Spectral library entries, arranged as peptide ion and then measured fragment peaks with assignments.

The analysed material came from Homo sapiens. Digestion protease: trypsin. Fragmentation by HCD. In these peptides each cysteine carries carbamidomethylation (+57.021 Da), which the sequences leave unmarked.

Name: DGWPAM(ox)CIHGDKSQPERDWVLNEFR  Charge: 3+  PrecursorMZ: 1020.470
mz[101.0716]=6 (imm. Q)
mz[104.1068]=3
mz[110.0716]=21 (imm. H)
mz[112.0875]=3 (imm. R-NH3)
mz[115.0868]=4
mz[120.0811]=23 (imm. F)
mz[126.0552]=4
mz[127.0866]=5
mz[129.1024]=34
mz[130.0650]=12
mz[130.0859]=3
mz[132.0809]=13
mz[136.0757]=18
mz[138.0550]=5
mz[141.1020]=10 (int(PA-CO))
mz[147.1130]=9
mz[155.0810]=3
mz[157.1333]=3
mz[158.0924]=3 (y1-NH3)
mz[159.0917]=100 (imm. W)
mz[167.1177]=4
mz[169.0969]=15 (int(PA))
mz[170.0588]=3
mz[175.1192]=22 (y1)
mz[185.0919]=4
mz[186.1238]=4
mz[187.0871]=9
mz[195.1127]=3
mz[201.1233]=3
mz[217.1332]=3
mz[226.1185]=12 (y3 2+)
mz[227.1038]=4 (int(PE))
mz[228.1343]=3 (int(LN))
mz[231.0979]=3
mz[232.1399]=5
mz[240.0972]=3
mz[240.1336]=3
mz[252.1324]=6
mz[313.1287]=3
mz[316.1312]=10 (int(PAM(ox)))
mz[322.1872]=42 (y2)
mz[351.9845]=3
mz[359.1353]=4 (b3)
mz[409.2371]=3
mz[412.1629]=5
mz[487.2330]=3
mz[547.7537]=3
mz[553.2548]=3
mz[561.2447]=4
mz[602.2892]=3
mz[698.3111]=3
mz[705.0071]=4
mz[730.8751]=4 (y11 2+)
mz[731.3590]=4
mz[777.4248]=3 (y6)
mz[780.3604]=3
mz[796.7006]=3
mz[823.7268]=5
mz[824.0622]=10
mz[834.3540]=4
mz[836.4063]=3
mz[838.4039]=10 (y13 2+)
mz[838.9227]=4
mz[841.4131]=5
mz[845.4019]=3
mz[847.4045]=5
mz[865.4102]=3
mz[869.3784]=3
mz[874.0796]=4
mz[879.7545]=36
mz[893.9471]=3 (y14-NH3 2+)
mz[894.4388]=4
mz[896.4238]=5
mz[901.0876]=10 (y22 3+)
mz[902.4603]=51 (y14 2+)
mz[936.1035]=4
mz[951.4376]=3
mz[959.9633]=5 (y15 2+)
mz[960.7755]=3
mz[962.4437]=3
mz[963.5085]=30 (y7)
mz[964.4985]=15
mz[979.9636]=5 (y16-NH3 2+)
mz[988.4835]=36 (y16 2+)
mz[1048.4987]=10 (y17-NH3 2+)
mz[1057.0171]=38 (y17 2+)
mz[1078.5176]=3
mz[1079.5345]=4
mz[1113.5541]=14 (y18 2+)
mz[1115.0447]=4
mz[1115.5226]=4
mz[1139.5615]=4
mz[1166.5131]=4
mz[1185.5745]=5
mz[1193.5677]=13 (y19 2+)
mz[1235.0927]=11
mz[1270.5912]=12
mz[1319.1248]=14
mz[1319.6464]=26
mz[3053.4231]=4
Probability: 99%

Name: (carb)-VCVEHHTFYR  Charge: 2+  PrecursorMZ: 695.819
mz[120.0805]=7 (imm. F)
mz[129.1022]=27
mz[130.0861]=8
mz[133.0430]=39 (imm. C(cam))
mz[136.0757]=18 (imm. Y)
mz[143.0816]=22 (b1)
mz[147.1131]=13
mz[155.1180]=11
mz[158.0923]=8 (y1-NH3)
mz[159.0917]=25
mz[169.0969]=5
mz[171.1488]=5
mz[175.1191]=37 (y1)
mz[185.0919]=5
mz[203.1213]=12
mz[204.1340]=5
mz[212.1030]=15
mz[214.1185]=9
mz[230.1131]=6
mz[231.1160]=9
mz[232.1114]=37 (int(CV-CO))
mz[239.1133]=12 (int(HT))
mz[240.1341]=5
mz[243.0788]=5
mz[247.1304]=6 (int(HH-CO))
mz[257.1243]=29
mz[260.1063]=44 (int(CV))
mz[261.0898]=6
mz[267.1091]=11 (int(EH))
mz[268.1651]=7
mz[273.1348]=11
mz[275.1253]=9 (int(HH))
mz[275.2071]=5
mz[283.1393]=10
mz[286.0853]=7
mz[294.1443]=6
mz[301.1295]=12
mz[303.1122]=51 (b2)
mz[311.1719]=14
mz[321.1554]=15 (y2-NH3)
mz[338.1820]=16 (y2)
mz[353.1773]=5 (y5-H2O 2+)
mz[357.1581]=5
mz[359.1747]=9
mz[360.1578]=7
mz[362.1827]=14 (y5 2+)
mz[389.1487]=12 (int(CVE))
mz[402.1801]=9 (b3)
mz[415.2083]=6
mz[421.7050]=6 (y6-H2O 2+)
mz[430.7111]=20 (y6 2+)
mz[443.2024]=12
mz[469.7336]=8
mz[485.2508]=23 (y3)
mz[486.2253]=7 (y7-H2O 2+)
mz[495.2313]=6 (y7 2+)
mz[498.2118]=5
mz[528.2762]=9
mz[544.7666]=10 (y8 2+)
mz[568.2874]=6 (y4-H2O)
mz[582.3336]=6
mz[586.2977]=58 (y4)
mz[592.7855]=6
mz[615.7774]=12 (y9-H2O 2+)
mz[616.2761]=13 (y9-H2O 2+ isotope)
mz[624.7813]=26 (y9 2+)
mz[630.2988]=9
mz[635.2718]=6
mz[665.3086]=5
mz[674.3158]=23
mz[674.3824]=30
mz[687.3094]=6 (p-NH3 2+)
mz[702.3304]=5
mz[705.3455]=8 (y5-H2O)
mz[706.3367]=10 (y5-NH3)
mz[709.4262]=5
mz[723.3572]=100 (y5)
mz[775.4297]=12
mz[778.4426]=6
mz[789.4410]=6
mz[801.4028]=16
mz[843.3866]=5 (y6-NH3)
mz[858.4568]=5
mz[860.4153]=71 (y6)
mz[876.4769]=21
mz[893.4667]=8
mz[905.4088]=9
mz[918.4811]=7
mz[929.5027]=5
mz[947.5164]=26
mz[971.4482]=10 (y7-H2O)
mz[972.4346]=8 (y7-NH3)
mz[989.4581]=69 (y7)
mz[1032.5909]=6
mz[1070.5244]=5 (y8-H2O)
mz[1088.5302]=31 (y8)
mz[1160.6074]=8
mz[1231.5167]=5
mz[1247.6234]=5
mz[1248.5491]=14 (y9)
Probability: 99%

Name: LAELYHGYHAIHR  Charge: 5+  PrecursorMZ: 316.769
mz[110.0716]=100 (imm. H)
mz[120.0812]=29
mz[129.1023]=13
mz[136.0758]=84 (imm. Y)
mz[136.0855]=4
mz[147.1130]=12
mz[155.0820]=20
mz[155.1179]=39
mz[157.1338]=19 (a2)
mz[160.0794]=15
mz[166.0612]=6
mz[173.0924]=44
mz[173.1285]=50
mz[175.1189]=58 (y1)
mz[185.1286]=10 (b2)
mz[193.0976]=4
mz[195.0875]=16
mz[197.1288]=24
mz[201.0866]=21
mz[201.1232]=5
mz[203.1217]=25
mz[205.1011]=16
mz[213.9927]=27
mz[215.0849]=4
mz[215.1391]=25
mz[219.1495]=20
mz[231.1155]=5
mz[232.0038]=13
mz[233.0956]=12
mz[234.1110]=11
mz[242.0001]=5
mz[243.1349]=5
mz[248.1086]=6
mz[248.6543]=14 (y4 2+)
mz[249.1597]=26
mz[254.0109]=4
mz[255.9904]=80
mz[256.0158]=4
mz[260.1971]=5
mz[266.1617]=11
mz[271.0132]=16
mz[271.9951]=6
mz[272.0220]=75
mz[272.0489]=4
mz[273.1348]=10
mz[276.1344]=9
mz[284.0089]=30
mz[284.1031]=9
mz[284.1723]=13
mz[289.0257]=24
mz[301.1292]=30
mz[312.1778]=50 (y2)
mz[329.6411]=5
mz[330.8391]=46 (y8 3+)
mz[340.1403]=18
mz[358.1499]=23 (int(YHG))
mz[359.6967]=5
mz[360.1992]=5
mz[372.1795]=4
mz[373.8481]=4
mz[385.1922]=32 (y9 3+)
mz[386.1856]=4
mz[388.2554]=43
mz[408.2303]=5 (y3-NH3)
mz[416.2168]=4
mz[422.8862]=23 (y10 3+)
mz[423.2213]=37
mz[425.2121]=5
mz[425.2622]=57 (y3)
mz[425.7224]=5
mz[427.2235]=51 (y7 2+)
mz[427.7036]=31
mz[428.1957]=18
mz[436.7081]=11
mz[441.6972]=18
mz[459.8983]=62
mz[460.2332]=62
mz[466.2390]=9
mz[472.7266]=4
mz[487.2467]=4 (y8-NH3 2+)
mz[495.2131]=4 (int(HGYH))
mz[495.7547]=98 (y8 2+)
mz[496.2499]=30
mz[496.3021]=58 (y4)
mz[518.2710]=58
mz[525.2416]=5
mz[535.3243]=57
mz[559.7706]=12
mz[577.2881]=28 (y9 2+)
mz[577.7874]=31 (y9 2+ isotope)
mz[582.2700]=10
mz[617.3399]=29
mz[633.3562]=19 (y5)
mz[679.3322]=4
mz[717.3343]=4
mz[718.3895]=24
mz[745.3341]=5
mz[796.4226]=13 (y6)
mz[853.4382]=31 (y7)
mz[855.4366]=9
Probability: 99%

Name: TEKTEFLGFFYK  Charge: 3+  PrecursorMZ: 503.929
mz[120.0813]=74 (imm. F)
mz[129.1027]=25 (y1-H2O)
mz[130.0868]=8 (y1-NH3)
mz[136.0762]=8 (imm. Y)
mz[140.0707]=3
mz[147.1132]=16 (y1)
mz[149.0450]=8
mz[165.1028]=2
mz[167.0559]=18
mz[168.0661]=1
mz[175.1193]=5
mz[177.1025]=13 (int(GF-CO))
mz[185.0928]=3
mz[203.1029]=16 (a2)
mz[205.0973]=9 (int(GF))
mz[213.0880]=1 (b2-H2O)
mz[214.6405]=1
mz[231.0975]=15 (b2)
mz[231.1500]=4
mz[233.1660]=5
mz[239.0955]=8
mz[240.1350]=3
mz[267.1505]=3
mz[276.1360]=1
mz[277.1189]=3 (int(EF))
mz[281.0508]=6
mz[283.1448]=9 (int(FY-CO))
mz[292.1649]=5 (y2-H2O)
mz[295.1452]=5 (b5 2+)
mz[299.0623]=69
mz[301.0602]=10
mz[307.1442]=7
mz[310.1769]=38 (y2)
mz[311.1379]=2 (int(FY))
mz[318.1812]=3 (int(FLG))
mz[322.1884]=5
mz[323.1696]=3
mz[337.1660]=3
mz[341.1832]=4 (b3-H2O)
mz[344.9779]=9
mz[345.6750]=5
mz[345.9768]=4
mz[346.1697]=6
mz[352.1662]=26 (int(GFF))
mz[354.6821]=15
mz[359.0299]=10
mz[359.1927]=6 (b3)
mz[359.6746]=3 (b6-H2O 2+)
mz[368.6799]=4 (b6 2+)
mz[378.1664]=7 (int(TEF))
mz[388.7150]=4
mz[398.2049]=3
mz[402.7139]=3
mz[406.1632]=1
mz[411.2257]=3
mz[415.0375]=17
mz[417.0334]=5
mz[418.9951]=3
mz[424.2185]=3
mz[435.2721]=8
mz[437.2564]=3
mz[442.2343]=3 (b4-H2O)
mz[454.9626]=1
mz[457.2455]=33 (y3)
mz[460.2406]=5 (b4)
mz[470.2339]=3
mz[478.2682]=4
mz[487.2353]=3
mz[488.2490]=9
mz[506.2617]=17 (int(KTEF))
mz[515.2288]=2 (int(GFFY))
mz[550.3008]=13
mz[553.2657]=2
mz[571.2755]=8 (b5-H2O)
mz[589.2844]=15 (b5)
mz[591.3532]=2
mz[604.3132]=15 (y4)
mz[607.3078]=3
mz[617.2924]=3
mz[619.3474]=3
mz[635.3060]=1
mz[640.3385]=4 (y10 2+)
mz[657.3465]=4
mz[661.3358]=100 (y5)
mz[681.3381]=7
mz[682.3302]=3 (b11 2+)
mz[692.3341]=1
mz[696.3556]=3 (y11-NH3 2+)
mz[700.3317]=5
mz[702.3661]=3
mz[708.3583]=6 (a6)
mz[718.3459]=12 (b6-H2O)
mz[730.4620]=3
mz[736.3527]=38 (b6)
mz[774.4196]=21 (y6)
mz[793.3763]=1
mz[795.3798]=4
mz[832.4258]=1
mz[921.4938]=3 (y7)
mz[1151.5787]=3 (y9)
Probability: 99%

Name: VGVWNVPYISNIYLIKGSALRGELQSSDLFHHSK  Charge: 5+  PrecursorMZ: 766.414
mz[110.0720]=12 (imm. H)
mz[129.1028]=18 (a2)
mz[136.0762]=17 (imm. Y)
mz[157.0978]=6 (b2)
mz[159.0922]=39 (imm. W)
mz[169.0979]=5
mz[186.1244]=20 (int(KG))
mz[202.0830]=6 (int(SN))
mz[211.1449]=7
mz[214.0981]=5
mz[214.1193]=7 (int(NV))
mz[233.1293]=54 (int(PY-CO))
mz[234.1473]=4 (y2)
mz[249.1606]=10 (int(YI-CO))
mz[256.1661]=11 (b3)
mz[261.1242]=45 (int(PY))
mz[275.1261]=5 (int(HH))
mz[277.1555]=6 (int(YI))
mz[284.1040]=19
mz[286.1559]=7 (int(VW))
mz[301.1305]=44 (int(WN))
mz[315.1666]=8 (int(ISN))
mz[338.1512]=4
mz[343.1770]=6 (int(GVW))
mz[353.1924]=6 (y3-H2O)
mz[355.1781]=6
mz[370.2116]=6
mz[371.2054]=21 (y3)
mz[374.2088]=11 (int(PYI))
mz[383.1727]=5
mz[400.2001]=19 (int(VWN))
mz[414.2515]=8 (a4)
mz[440.1945]=5
mz[442.2451]=12 (b4)
mz[452.2533]=5
mz[454.2448]=5
mz[457.2209]=7 (int(GVWN))
mz[478.2288]=5 (int(YISN))
mz[508.2618]=10 (y4)
mz[511.2684]=21
mz[528.2932]=5 (a5)
mz[539.2627]=29 (b5-NH3)
mz[556.2886]=22 (b5)
mz[575.2862]=7 (int(PYISN))
mz[591.3171]=9
mz[610.3368]=15
mz[627.3627]=7 (a6)
mz[638.3322]=22 (b6-NH3)
mz[655.3554]=32 (b6)
mz[657.3460]=5
mz[671.3471]=4
mz[688.3694]=13 (int(PYISNI))
mz[694.0270]=5
mz[699.7021]=9 (y19 3+)
mz[704.4059]=5
mz[737.7317]=6
mz[768.4182]=11 (y6)
mz[775.4280]=7
mz[789.6804]=7
mz[789.9246]=13
mz[790.1734]=11
mz[794.1826]=56
mz[794.4279]=100
mz[794.6761]=92
mz[818.9446]=4
mz[819.1964]=5
mz[819.4478]=7
mz[829.4453]=14 (y22 3+)
mz[851.4305]=7
mz[867.4739]=6
mz[883.4451]=5 (y7)
mz[905.1623]=5 (y24 3+)
mz[905.4905]=9 (y24 3+ isotope)
mz[915.4749]=4 (b8)
mz[928.4962]=9
mz[934.1710]=33 (y25 3+)
mz[956.4893]=6 (y17 2+)
mz[964.5173]=6
mz[971.8663]=39 (y26 3+)
mz[975.9985]=6 (y18-H2O 2+)
mz[976.4950]=10 (y18-NH3 2+)
mz[985.0018]=43 (y18 2+)
mz[1020.5415]=5
mz[1026.2189]=23 (y27 3+)
mz[1040.0459]=5 (y19-H2O 2+)
mz[1040.5479]=6 (y19-H2O 2+ isotope)
mz[1049.0516]=27 (y19 2+)
mz[1057.5088]=6 (y9)
mz[1058.5653]=35 (b29 3+)
mz[1060.2576]=4
mz[1077.5908]=5
mz[1099.5952]=6
mz[1100.5940]=7
mz[1105.5914]=17 (y20 2+)
mz[1162.1323]=12 (y21 2+)
mz[1203.6503]=5
mz[1204.1421]=8
mz[1243.6719]=15 (y22 2+)
mz[1401.2529]=11
mz[1402.2344]=6
Probability: 99%